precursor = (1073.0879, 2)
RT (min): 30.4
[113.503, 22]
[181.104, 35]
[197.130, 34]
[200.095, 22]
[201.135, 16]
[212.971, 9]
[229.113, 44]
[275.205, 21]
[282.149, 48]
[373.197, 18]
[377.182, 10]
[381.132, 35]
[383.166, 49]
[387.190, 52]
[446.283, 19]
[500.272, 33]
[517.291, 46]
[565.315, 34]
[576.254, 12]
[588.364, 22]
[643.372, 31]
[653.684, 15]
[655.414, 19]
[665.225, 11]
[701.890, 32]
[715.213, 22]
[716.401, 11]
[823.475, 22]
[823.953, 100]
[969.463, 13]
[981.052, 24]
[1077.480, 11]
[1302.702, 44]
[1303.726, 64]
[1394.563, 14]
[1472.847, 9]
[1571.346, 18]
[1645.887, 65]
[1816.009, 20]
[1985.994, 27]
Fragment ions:
ion	m/z
y4	446.283
y5 +A	517.291
y12	1302.702
y15 +PFV	1645.887
y15++	823.475
y17 +GL	1816.009
b2 +DI	229.113
b4 +TG	387.190
b5 +L	500.272
y12-NH3++	643.372
y12 13C	1303.726
Top hit: DITGLPFVPVANKFEALASR [90%]
Formula: C99H157N25O28 | Error: -0.8 ppm | Intensity explained: 38% | Backbone bonds with an ion: 7 of 19 | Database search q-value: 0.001 | From protein: fumarate hydratase (LOC724321, A0A7M7MPS0) | Protein positions: 299-318 | Measured neutral mass: 2144.161 Da | Cleavage: one end was not made by the enzyme

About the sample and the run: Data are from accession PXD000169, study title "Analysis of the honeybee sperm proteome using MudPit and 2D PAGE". The sample was prepared from Apis mellifera. Conditions of this sample: material: sperm; time: adult male, 2-3 weeks after emergence; method: MudPIT, strong cation exchange then C18, Agilent QTOF. enzyme=trypsin.